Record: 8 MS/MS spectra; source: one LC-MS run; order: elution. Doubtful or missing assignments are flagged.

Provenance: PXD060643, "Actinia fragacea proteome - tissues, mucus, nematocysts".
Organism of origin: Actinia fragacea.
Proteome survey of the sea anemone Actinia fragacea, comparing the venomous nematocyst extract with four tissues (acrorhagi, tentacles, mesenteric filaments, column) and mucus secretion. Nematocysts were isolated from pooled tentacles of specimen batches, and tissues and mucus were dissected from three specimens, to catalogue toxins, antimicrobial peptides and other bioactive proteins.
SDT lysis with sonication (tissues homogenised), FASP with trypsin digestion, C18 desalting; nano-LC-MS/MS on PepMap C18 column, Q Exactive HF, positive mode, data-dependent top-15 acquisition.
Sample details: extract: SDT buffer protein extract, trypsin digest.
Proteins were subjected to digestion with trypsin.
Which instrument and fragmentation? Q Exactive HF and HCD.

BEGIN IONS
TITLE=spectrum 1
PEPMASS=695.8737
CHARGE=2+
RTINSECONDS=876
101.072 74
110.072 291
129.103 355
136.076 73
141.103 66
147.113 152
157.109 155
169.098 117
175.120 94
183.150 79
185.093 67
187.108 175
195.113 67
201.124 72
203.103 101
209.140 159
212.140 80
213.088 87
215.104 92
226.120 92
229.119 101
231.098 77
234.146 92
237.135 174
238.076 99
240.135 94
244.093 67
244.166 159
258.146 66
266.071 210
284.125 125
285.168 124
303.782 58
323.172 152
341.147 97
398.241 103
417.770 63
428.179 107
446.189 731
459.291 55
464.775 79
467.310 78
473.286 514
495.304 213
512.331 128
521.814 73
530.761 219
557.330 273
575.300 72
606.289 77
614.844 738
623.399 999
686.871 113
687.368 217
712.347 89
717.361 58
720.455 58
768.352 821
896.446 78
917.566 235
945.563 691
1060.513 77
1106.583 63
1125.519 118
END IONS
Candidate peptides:
- RQPIKPPQPADGS, 0.99
Mass error: -2.6 ppm; Explained intensity: 63%; Measured neutral mass: 1389.733 Da; Stretches of unproven order: R1-Q2, P3-I4, P7-Q8, G12-S13
Ions assigned:
  101.072 immonium Q
  141.103 internal PA-CO
  169.098 internal PA
  195.113 internal PP
  226.120 internal QP
  244.093 internal ADG
  284.125 internal PAD
  285.168 b2+
  323.172 internal PPQ
  341.147 internal PADG
  428.179 y5-H2O+
  446.189 y5+
  464.775 b8-NH3++
  467.310 a4+
  473.286 b8++
  495.304 b4+
  521.814 b9++
  557.330 b10++
  606.289 internal PPQPAD
  614.844 b11++
  623.399 b5+
  686.871 precursor-H2O++
  687.368 precursor-NH3++
  720.455 b6+
  768.352 y8+
  896.446 y9+
  917.566 a8+
  945.563 b8+
  1106.583 y11+

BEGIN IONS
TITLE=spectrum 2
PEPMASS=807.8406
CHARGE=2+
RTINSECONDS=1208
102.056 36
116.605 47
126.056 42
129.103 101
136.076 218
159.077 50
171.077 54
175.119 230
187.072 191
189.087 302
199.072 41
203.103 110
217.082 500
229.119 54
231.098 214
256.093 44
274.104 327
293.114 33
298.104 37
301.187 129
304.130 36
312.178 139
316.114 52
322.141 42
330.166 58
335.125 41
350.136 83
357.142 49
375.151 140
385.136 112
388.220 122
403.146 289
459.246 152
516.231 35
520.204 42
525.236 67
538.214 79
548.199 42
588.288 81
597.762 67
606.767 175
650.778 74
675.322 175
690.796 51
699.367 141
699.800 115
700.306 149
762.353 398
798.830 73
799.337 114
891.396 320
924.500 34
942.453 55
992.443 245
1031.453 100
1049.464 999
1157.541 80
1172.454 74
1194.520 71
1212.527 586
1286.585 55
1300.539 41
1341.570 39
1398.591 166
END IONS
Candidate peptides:
- SEGEYGTESSEFHR, 0.99
Mass error: +4.5 ppm; Explained intensity: 84%; Measured neutral mass: 1613.667 Da; Stretches of unproven order: S1-E2
Ions assigned:
  102.056 immonium E
  136.076 immonium Y
  159.077 internal GT
  175.119 y1+
  187.072 internal EG
  189.087 a2+
  199.072 b2-H2O+
  203.103 internal TE-CO
  217.082 b2+
  231.098 internal TE
  256.093 b3-H2O+
  274.104 b3+
  293.114 internal EY
  298.104 internal EGE-H2O
  304.130 internal YGT-H2O
  312.178 y2+
  316.114 internal EGE
  322.141 internal YGT
  350.136 internal GEY
  375.151 a4+
  385.136 b4-H2O+
  403.146 b4+
  459.246 y3+
  516.231 y9-H2O++
  525.236 y9++
  548.199 b5-H2O+
  588.288 y4+
  597.762 y10-H2O++
  606.767 y10++
  675.322 y5+
  690.796 y12-H2O++
  699.800 y12++
  700.306 y12++ M+1
  762.353 y6+
  798.830 precursor-H2O++
  799.337 precursor-H2O++ M+1
  891.396 y7+
  992.443 y8+
  1031.453 y9-H2O+
  1049.464 y9+
  1194.520 y10-H2O+
  1212.527 y10+
  1341.570 y11+
  1398.591 y12+

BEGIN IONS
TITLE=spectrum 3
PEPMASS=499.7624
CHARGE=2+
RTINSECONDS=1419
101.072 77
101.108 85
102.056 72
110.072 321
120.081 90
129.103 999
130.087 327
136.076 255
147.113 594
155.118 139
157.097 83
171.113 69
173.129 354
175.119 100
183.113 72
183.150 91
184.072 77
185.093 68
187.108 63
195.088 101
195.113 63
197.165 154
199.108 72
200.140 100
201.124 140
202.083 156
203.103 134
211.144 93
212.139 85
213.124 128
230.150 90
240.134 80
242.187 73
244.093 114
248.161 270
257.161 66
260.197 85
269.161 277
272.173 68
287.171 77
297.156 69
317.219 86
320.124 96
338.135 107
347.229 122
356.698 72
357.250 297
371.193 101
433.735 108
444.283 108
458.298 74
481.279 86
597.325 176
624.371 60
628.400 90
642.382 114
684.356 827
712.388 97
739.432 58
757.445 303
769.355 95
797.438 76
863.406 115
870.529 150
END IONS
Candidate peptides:
- GGSISSYVTK, 0.99
Mass error: +2.2 ppm; Explained intensity: 45%; Measured neutral mass: 997.510 Da; Stretches of unproven order: G1-S3, S6-Y7
Ions assigned:
  101.108 immonium K
  129.103 y1-H2O+
  130.087 y1-NH3+
  136.076 immonium Y
  147.113 y1+
  184.072 b3-H2O+
  202.083 b3+
  230.150 y2-H2O+
  248.161 y2+
  297.156 b4-H2O+
  320.124 internal SSY-H2O
  338.135 internal SSY
  347.229 y3+
  433.735 y8-H2O++
  597.325 y5+
  684.356 y6+
  797.438 y7+

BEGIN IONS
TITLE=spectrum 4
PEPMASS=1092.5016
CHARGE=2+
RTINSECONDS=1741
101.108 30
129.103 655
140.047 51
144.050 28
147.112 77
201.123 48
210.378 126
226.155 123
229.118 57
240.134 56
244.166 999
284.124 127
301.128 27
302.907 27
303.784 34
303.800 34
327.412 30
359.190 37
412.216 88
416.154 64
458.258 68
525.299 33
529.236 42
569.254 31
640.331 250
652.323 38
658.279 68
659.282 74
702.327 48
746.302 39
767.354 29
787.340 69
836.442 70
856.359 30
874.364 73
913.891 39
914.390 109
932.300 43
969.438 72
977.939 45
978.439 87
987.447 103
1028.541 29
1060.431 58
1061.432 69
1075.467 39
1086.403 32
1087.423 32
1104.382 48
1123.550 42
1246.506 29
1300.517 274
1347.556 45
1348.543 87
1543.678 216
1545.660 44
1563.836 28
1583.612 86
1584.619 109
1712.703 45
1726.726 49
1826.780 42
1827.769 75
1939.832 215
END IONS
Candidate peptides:
- VEKPADPVTADAGDDEDVDPK with an M+1 precursor, 0.90
Explained intensity: 67%; Measured neutral mass: 2182.989 Da (M+1 peak); Stretches of unproven order: V1-E2, P4-A5, P7-V8, A10-D11, A12-D15, E16-D17
Ions assigned:
  101.108 immonium K
  129.103 y1-H2O+
  147.112 y1+
  201.123 a2+
  226.155 y2-H2O+
  229.118 b2+
  244.166 y2+
  284.124 internal PAD
  359.190 y3+
  412.216 internal KPAD
  458.258 y4+
  525.299 b5+
  640.331 b6+
  702.327 y6+
  836.442 b8+
  856.359 y17-H2O++
  913.891 y18++
  914.390 y8-H2O+
  969.438 y19-NH3++
  977.939 y19++
  978.439 y19++ M+1
  1060.431 y10+
  1061.432 y10+ M+1
  1123.550 b11+
  1246.506 y12+
  1347.556 y13+
  1543.678 y15+
  1712.703 y17-NH3+
  1826.780 y18+
  1827.769 y18+ M+1
  1939.832 b19+

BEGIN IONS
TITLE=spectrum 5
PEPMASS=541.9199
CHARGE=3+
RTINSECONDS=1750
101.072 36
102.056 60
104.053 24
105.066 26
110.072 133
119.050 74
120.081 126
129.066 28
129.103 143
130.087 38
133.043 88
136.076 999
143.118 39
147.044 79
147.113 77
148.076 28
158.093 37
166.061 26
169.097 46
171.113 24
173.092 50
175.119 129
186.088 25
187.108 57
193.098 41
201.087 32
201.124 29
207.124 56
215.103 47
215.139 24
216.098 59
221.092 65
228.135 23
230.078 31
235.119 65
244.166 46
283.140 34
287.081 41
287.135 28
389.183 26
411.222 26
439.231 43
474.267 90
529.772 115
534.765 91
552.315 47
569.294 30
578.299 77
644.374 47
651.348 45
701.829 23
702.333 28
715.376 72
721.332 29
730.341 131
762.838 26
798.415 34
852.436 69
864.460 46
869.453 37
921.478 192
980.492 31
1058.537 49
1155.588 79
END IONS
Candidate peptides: not identified
Measured neutral mass: 1622.738 Da

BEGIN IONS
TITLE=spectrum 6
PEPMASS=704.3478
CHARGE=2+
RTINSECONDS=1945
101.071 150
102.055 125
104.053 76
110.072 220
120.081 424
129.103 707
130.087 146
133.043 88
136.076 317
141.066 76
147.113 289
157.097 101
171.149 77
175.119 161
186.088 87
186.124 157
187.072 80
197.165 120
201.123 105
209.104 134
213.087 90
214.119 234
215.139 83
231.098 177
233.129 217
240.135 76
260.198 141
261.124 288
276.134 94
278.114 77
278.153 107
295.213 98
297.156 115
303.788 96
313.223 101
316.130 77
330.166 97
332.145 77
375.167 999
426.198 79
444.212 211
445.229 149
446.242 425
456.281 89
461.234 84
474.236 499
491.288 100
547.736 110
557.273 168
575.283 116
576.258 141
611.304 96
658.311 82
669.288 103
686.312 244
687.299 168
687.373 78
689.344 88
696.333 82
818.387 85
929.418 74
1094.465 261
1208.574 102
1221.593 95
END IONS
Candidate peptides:
- KALPC[Carbamidomethyl]FDEPAMK with an M+1 precursor, 0.85
Explained intensity: 33%; Measured neutral mass: 1406.681 Da (M+1 peak); Stretches of unproven order: K1-L3, P4-D7, P9-A10
Ions assigned:
  102.055 immonium E
  104.053 immonium M
  120.081 immonium F
  129.103 y1-H2O+
  130.087 y1-NH3+
  133.043 immonium C(cam)
  147.113 y1+
  261.124 y2-NH3+
  278.153 y2+
  295.213 b3-H2O+
  313.223 b3+
  446.242 y4+
  547.736 y9++
  557.273 y5-H2O+
  575.283 y5+
  1094.465 y9+

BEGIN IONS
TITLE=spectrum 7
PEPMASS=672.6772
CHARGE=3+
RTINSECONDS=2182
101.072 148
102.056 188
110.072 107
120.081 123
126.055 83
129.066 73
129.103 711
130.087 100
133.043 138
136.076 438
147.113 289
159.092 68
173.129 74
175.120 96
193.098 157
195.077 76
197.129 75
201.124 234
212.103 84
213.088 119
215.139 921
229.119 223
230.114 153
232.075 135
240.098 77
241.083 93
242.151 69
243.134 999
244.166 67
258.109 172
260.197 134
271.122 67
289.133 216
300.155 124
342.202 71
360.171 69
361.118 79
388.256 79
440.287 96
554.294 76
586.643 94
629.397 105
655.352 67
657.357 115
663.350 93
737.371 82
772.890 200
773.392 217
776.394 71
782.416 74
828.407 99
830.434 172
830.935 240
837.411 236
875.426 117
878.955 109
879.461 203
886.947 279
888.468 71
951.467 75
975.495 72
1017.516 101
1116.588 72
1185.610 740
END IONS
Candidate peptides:
- QEPPPYSVVEEQENLKK with an M+2 precursor, 0.90
Explained intensity: 34%; Measured neutral mass: 2015.010 Da (M+2 peak); Stretches of unproven order: Q1-E2, P4-V8, E11-K16
Ions assigned:
  101.072 a1+
  102.056 immonium E
  129.103 y1-H2O+
  130.087 y1-NH3+
  136.076 immonium Y
  147.113 y1+
  230.114 a2+
  240.098 b2-H2O+
  241.083 b2-NH3+
  258.109 b2+
  772.890 y13-H2O++
  773.392 y13-NH3++
  830.434 y14++
  830.935 y14++ M+1
  878.955 y15++
  879.461 y15++ M+1
  888.468 y7+
  1017.516 y8+
  1116.588 y9+

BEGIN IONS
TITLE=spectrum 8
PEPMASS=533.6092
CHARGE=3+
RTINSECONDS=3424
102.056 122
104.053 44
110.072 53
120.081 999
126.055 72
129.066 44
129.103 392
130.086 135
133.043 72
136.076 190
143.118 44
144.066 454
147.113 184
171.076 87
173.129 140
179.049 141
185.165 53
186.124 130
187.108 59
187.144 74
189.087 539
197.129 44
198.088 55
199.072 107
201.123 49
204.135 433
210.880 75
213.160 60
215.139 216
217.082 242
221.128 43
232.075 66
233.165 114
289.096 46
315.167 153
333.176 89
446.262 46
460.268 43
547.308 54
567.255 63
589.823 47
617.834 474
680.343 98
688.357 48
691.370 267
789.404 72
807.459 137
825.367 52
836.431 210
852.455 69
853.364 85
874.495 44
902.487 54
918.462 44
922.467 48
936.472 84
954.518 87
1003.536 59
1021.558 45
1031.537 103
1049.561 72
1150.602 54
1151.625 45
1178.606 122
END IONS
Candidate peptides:
- DTFGVRPMFTLEGK with an M+1 precursor, 0.99
Explained intensity: 58%; Measured neutral mass: 1597.806 Da (M+1 peak); Stretches of unproven order: D1-T2, G4-R6, P7-F9
Ions assigned:
  102.056 immonium E
  104.053 immonium M
  120.081 immonium F
  129.103 y1-H2O+
  130.086 y1-NH3+
  147.113 y1+
  186.124 y2-H2O+
  187.108 y2-NH3+
  187.144 internal TL-CO
  189.087 a2+
  197.129 internal TL-H2O
  199.072 b2-H2O+
  204.135 y2+
  215.139 internal TL
  217.082 b2+
  315.167 y3-H2O+
  333.176 y3+
  446.262 y4+
  460.268 internal FGVR
  547.308 y5+
  617.834 y11++
  691.370 y12++
  922.467 y8+